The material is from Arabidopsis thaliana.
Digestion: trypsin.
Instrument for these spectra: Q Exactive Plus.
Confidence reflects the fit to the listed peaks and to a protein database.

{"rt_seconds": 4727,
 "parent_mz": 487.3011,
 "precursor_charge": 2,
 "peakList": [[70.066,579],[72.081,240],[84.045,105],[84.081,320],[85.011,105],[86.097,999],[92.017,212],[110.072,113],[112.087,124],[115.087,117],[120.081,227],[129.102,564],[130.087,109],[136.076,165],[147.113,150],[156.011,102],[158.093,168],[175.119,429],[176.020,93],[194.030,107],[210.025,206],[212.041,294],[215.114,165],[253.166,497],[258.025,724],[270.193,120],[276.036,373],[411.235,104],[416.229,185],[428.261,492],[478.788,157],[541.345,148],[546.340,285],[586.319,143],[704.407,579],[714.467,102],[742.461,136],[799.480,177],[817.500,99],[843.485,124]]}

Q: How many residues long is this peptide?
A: Residue count: 8.

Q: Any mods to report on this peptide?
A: Negative.

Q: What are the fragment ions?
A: 175.119: y1 +R | 428.261: y4 +PVG | 541.345: y5 +I | 704.407: y6 +Y | 270.193: b2 +IR | 546.340: b4 +YI | 742.461: b6 +PV | 799.480: b7 +G | 158.093: y1-NH3 | 215.114: y2-NH3 | 411.235: y4-NH3 | 843.485: y7-NH3 | 253.166: b2-NH3 | 416.229: b3-NH3 | 714.467: a6 | 478.788: p-NH3^2 | 70.066: Imm-P | 72.081: Imm-V | 86.097: Imm-L/I | 112.087: Imm-R-NH3 | 136.076: Imm-Y

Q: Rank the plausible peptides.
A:
1. IRYIPVGR | 0.99

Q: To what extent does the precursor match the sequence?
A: Theory gives m/z 487.3007; the error is then +0.8 ppm.

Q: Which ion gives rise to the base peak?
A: The ion at m/z 86.097 is Imm-L/I, corresponding to the immonium ion of leucine or isoleucine.

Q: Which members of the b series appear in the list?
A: b2, b4, b6 and b7.

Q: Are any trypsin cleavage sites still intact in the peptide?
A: 1 skipped, after R2.